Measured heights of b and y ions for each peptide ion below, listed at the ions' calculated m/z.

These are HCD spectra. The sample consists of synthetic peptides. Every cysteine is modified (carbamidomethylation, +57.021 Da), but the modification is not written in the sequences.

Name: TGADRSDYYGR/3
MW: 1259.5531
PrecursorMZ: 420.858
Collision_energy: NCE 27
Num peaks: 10
159.08 7 b2+
175.12 4 y1+
232.14 3 y2+
395.20 5 y3+
458.72 6 y7++
516.23 10 y8++
551.75 41 y9++
558.27 6 y4+
580.26 100 y10++
760.33 2 y6+

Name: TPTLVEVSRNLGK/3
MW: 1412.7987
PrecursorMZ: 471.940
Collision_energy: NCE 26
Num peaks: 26
147.11 7 y1+
199.11 30 b2+
204.13 5 y2+
294.18 1 y5++
300.16 3 b3+
317.22 1 y3+
337.70 1 y6++
387.24 7 y7++
413.24 3 b4+
431.26 1 y4+
451.76 13 y8++
492.28 1 b9++
501.29 47 y9++
512.31 2 b5+
549.30 2 b10++
557.83 36 y10++
587.36 1 y5+
605.84 1 b11++
608.36 100 y11++
634.35 2 b12++
641.35 2 b6+
656.88 33 y12++
674.39 3 y6+
773.46 2 y7+
902.51 4 y8+
1001.57 2 y9+

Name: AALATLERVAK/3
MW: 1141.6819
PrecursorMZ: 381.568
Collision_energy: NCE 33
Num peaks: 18
143.08 62 b2+
147.11 38 y1+
218.15 16 y2+
256.17 13 b3+
301.68 1 y5++
317.22 5 y3+
358.23 25 y6++
408.75 60 y7++
413.74 13 b8++
444.27 57 y8++
473.32 24 y4+
500.81 12 y9++
536.33 3 y10++
602.36 81 y5+
670.38 23 b7+
715.45 90 y6+
816.49 100 y7+
887.53 67 y8+

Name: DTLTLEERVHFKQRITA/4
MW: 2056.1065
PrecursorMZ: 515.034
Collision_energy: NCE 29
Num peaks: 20
191.10 4 y2+
217.08 17 b2+
358.72 1 y6++
432.26 4 y7++
460.29 1 y4+
462.27 6 y11+++
500.79 2 y8++
505.28 5 y12+++
542.97 16 y13+++
576.66 91 y14+++
588.35 4 y5+
614.35 100 y15+++
628.37 3 y10++
648.03 4 y16+++
692.89 3 y11++
757.42 9 y12++
802.38 1 b7+
813.96 12 y13++
863.51 2 y7+
864.48 7 y14++

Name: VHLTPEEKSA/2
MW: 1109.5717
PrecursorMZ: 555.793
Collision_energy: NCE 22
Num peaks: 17
177.09 14 y2+
237.13 100 b2+
305.18 7 y3+
350.22 48 b3+
403.71 1 b7++
434.22 11 y4+
451.27 34 b4+
467.75 15 b8++
506.26 48 y9++
511.27 32 b9++
563.27 1 y5+
660.32 33 y6+
677.36 10 b6+
761.37 32 y7+
806.40 15 b7+
874.45 56 y8+
934.50 9 b8+

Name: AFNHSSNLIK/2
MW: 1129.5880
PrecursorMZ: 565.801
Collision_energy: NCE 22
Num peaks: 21
147.11 50 y1+
219.11 18 b2+
260.20 19 y2+
333.16 10 b3+
373.28 3 y3+
379.66 2 b7++
399.73 15 y7++
436.21 20 b8++
456.75 100 y8++
470.21 16 b4+
487.32 2 y4+
492.75 5 b9++
530.28 25 y9++
574.36 14 y5+
644.28 2 b6+
661.39 38 y6+
758.32 6 b7+
798.45 26 y7+
871.41 40 b8+
912.49 18 y8+
984.49 38 b9+

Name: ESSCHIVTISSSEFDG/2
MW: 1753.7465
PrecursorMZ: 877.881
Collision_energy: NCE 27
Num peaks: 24
191.07 25 y2+
217.08 28 b2+
304.11 13 b3+
338.13 58 y3+
457.71 4 b8++
514.25 9 b9++
554.21 10 y5+
557.76 19 b10++
601.20 22 b5+
641.24 6 y6+
709.32 8 b13++
714.29 60 b6+
728.27 22 y7+
782.85 4 b14++
813.36 100 b7+
813.36 100 y15++
841.36 5 y8+
914.40 49 b8+
942.41 8 y9+
1027.49 68 b9+
1114.52 28 b10+
1201.55 8 b11+
1288.58 9 b12+
1417.63 43 b13+

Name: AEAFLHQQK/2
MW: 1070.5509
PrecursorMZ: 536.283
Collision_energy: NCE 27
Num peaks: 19
147.11 15 y1+
201.09 76 b2+
272.12 45 b3+
275.17 7 y2+
327.19 5 y5++
400.72 19 y6++
403.23 16 y3+
419.19 13 b4+
436.24 100 y7++
500.76 31 y8++
532.28 5 b5+
540.29 59 y4+
653.37 47 y5+
669.34 13 b6+
797.39 10 b7+
800.44 49 y6+
871.48 75 y7+
925.45 14 b8+
1000.52 2 y8+

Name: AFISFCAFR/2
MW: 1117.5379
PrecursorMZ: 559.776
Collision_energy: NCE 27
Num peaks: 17
175.12 2 y1+
219.11 45 b2+
277.13 1 y4++
322.19 3 y2+
332.20 8 b3+
350.67 4 y5++
393.22 4 y3+
394.18 1 y6++
419.23 3 b4+
450.72 11 y7++
524.26 1 y8++
553.26 15 y4+
566.30 1 b5+
700.32 26 y5+
787.36 100 y6+
900.44 50 y7+
1047.51 1 y8+

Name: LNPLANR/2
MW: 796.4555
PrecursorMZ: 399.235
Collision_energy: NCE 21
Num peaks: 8
175.12 4 y1+
228.13 43 b2+
285.67 90 y5++
342.69 11 y6++
360.20 12 y3+
473.28 5 y4+
570.34 100 y5+
623.35 3 b6+